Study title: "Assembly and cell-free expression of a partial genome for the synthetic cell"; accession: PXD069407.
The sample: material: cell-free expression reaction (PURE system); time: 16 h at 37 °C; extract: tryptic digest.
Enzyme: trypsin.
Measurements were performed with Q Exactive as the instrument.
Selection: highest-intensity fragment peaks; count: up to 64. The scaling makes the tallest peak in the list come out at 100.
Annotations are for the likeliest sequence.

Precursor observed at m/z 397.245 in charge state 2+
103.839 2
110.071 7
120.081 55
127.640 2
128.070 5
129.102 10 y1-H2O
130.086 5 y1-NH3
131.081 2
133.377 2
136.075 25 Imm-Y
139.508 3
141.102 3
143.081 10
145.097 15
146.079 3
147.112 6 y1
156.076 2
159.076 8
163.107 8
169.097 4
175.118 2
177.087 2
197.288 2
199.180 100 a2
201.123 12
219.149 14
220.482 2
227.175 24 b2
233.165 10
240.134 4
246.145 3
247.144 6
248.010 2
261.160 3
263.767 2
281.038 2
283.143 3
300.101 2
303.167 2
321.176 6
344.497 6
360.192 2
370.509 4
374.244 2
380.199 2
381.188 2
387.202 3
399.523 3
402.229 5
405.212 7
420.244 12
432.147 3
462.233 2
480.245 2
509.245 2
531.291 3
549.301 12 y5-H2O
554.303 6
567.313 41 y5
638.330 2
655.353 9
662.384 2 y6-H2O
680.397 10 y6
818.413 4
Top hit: ILYLGSK
Chance of being right: 35%
Also possible: LLYLGSK (35%); something unlisted (30%)
Likely also present: ILFYTGVNHK, 3+, precursor 397.89. Ions: b3 374.24, y5 554.30, y6 655.35, y7 818.41